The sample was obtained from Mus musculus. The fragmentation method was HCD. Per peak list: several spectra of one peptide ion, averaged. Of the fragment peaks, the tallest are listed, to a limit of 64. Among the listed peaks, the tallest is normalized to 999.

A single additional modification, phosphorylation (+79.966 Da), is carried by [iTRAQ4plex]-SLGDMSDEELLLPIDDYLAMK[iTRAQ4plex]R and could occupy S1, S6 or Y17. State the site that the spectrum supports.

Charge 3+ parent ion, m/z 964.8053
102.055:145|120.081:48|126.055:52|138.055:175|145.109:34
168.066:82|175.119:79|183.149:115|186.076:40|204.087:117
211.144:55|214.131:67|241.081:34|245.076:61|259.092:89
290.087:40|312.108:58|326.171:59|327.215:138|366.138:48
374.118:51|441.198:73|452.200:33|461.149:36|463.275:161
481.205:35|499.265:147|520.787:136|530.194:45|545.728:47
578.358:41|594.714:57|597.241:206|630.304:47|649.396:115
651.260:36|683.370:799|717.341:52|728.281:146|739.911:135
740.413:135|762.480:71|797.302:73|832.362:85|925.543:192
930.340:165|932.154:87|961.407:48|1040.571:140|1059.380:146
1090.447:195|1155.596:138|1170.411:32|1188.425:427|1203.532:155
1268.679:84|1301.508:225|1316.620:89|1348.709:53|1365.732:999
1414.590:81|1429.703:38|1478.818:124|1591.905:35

Compatible with b1 at 312.108, b4 at 597.241 and b5 at 728.281: S1. Not compatible: S6. Modification at S1 explains y10^2+ at 683.370, b9 at 1188.425 and y10 at 1365.732; modification at Y17 does not. The residue carrying it is S1: [iTRAQ4plex]-S[Phospho]LGDMSDEELLLPIDDYLAMK[iTRAQ4plex]R.

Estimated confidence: 0.99
Peak labels: y1 +R at 175.119 | y3 +MK[iTRAQ4plex] at 578.358 | y4 +A at 649.396 | y5 +L at 762.480 | y6 +Y at 925.543 | y6^2+ at 463.275 | y7 +D at 1040.571 | y7^2+ at 520.787 | y8 +D at 1155.596 | y9 +I at 1268.679 | y10 +P at 1365.732 | y10^2+ at 683.370 | y11 +L at 1478.818 | y11^2+ at 739.911 | y12 +L at 1591.905 | b1 +[iTRAQ4plex]-S[Phospho] at 312.108 | b4 +LGD at 597.241 | b5 +M at 728.281 | b7 +SD at 930.340 | b8 +E at 1059.380 | b9 +E at 1188.425 | b10 +L at 1301.508 | b11 +L at 1414.590 | y10-17 at 1348.709 | b2-98 at 327.215 | b4-98 at 499.265 | b5-98 at 630.304 | b6-98 at 717.341 | b6-18 at 797.302 | b7-98 at 832.362 | b8-98 at 961.407 | b9-98 at 1090.447 | b9-18 at 1170.411 | b10-98 at 1203.532 | b11-98 at 1316.620 | b12-98 at 1429.703 | p-98^3+ at 932.154 | int. LP-28 at 183.149 | int. LP at 211.144 | int. EE-18 at 241.081 | int. DE at 245.076 | int. EE at 259.092 | int. PID at 326.171 | int. DEE at 374.118 | int. PIDD at 441.198 | int. SDEE at 461.149 | E immonium at 102.055 | cleaved tag at 145.109 | y11^2+ isotope at 740.413